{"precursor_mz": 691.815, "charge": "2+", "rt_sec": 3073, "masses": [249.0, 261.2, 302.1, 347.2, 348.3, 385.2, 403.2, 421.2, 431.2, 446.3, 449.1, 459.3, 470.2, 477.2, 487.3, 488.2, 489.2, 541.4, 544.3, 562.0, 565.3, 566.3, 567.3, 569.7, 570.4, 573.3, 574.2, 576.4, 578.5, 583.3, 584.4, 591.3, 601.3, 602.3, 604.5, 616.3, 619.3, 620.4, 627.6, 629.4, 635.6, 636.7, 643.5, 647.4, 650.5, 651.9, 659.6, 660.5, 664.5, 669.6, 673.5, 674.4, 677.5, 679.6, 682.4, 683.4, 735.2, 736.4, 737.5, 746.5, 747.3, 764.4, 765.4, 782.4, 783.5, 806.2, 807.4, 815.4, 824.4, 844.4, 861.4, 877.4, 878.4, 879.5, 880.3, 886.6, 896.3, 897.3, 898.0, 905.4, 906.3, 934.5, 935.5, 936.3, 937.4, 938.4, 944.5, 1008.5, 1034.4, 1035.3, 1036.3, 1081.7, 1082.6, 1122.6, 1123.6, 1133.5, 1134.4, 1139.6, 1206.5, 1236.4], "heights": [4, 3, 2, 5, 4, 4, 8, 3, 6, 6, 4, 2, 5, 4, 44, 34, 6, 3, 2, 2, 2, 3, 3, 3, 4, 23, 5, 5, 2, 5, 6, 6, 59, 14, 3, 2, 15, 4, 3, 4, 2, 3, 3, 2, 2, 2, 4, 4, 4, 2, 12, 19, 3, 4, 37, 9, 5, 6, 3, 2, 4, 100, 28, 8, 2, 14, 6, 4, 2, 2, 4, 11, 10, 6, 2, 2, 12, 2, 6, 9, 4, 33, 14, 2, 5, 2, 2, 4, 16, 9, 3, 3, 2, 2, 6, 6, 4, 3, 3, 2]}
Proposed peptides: {"EN[Deamidated]GFGIYNPENK": "95%"}
Calculated mass: 1381.6150 Da; Intensity explained: 51%; Bonds covered: 8 of 11
Peak annotations:
* 764.4 = y_6
* 601.3 = y_5
* 487.3 = y_4
* 682.4 = precursor-H2O++
* 934.5 = y_8
* 765.4 = y_6 isotope
* 619.3 = b_6
* 935.5 = y_8 isotope
* 896.3 = b_8
* 877.4 = y_7
* 782.4 = b_7
* 591.3 = a_6
* 431.2 = b_4-H2O
* 583.3 = y_5-H2O
* 470.2 = y_4-NH3
* 620.4 = b_6 isotope
* 449.1 = b_4
* 747.3 = y_6-NH3
* 261.2 = y_2
* 421.2 = a_4
* 1122.6 = b_10
* 302.1 = b_3
* 1236.4 = b_11
* 897.3 = b_8 isotope
* 783.5 = b_7 isotope

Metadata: The sample material stems from Clostridioides difficile 050-P50-2011. Experimental condition: material: cells (cytoplasmic proteome); genotype: wild type; treatment: high iron; dose: 15 µM iron; time: exponential growth phase; medium: Clostridium difficile minimal medium (CDMM). Protease for the digest: trypsin. Instrument = LTQ Orbitrap Elite; fragmentation = CID. The fragment scans are low resolution (about ±0.5 m/z).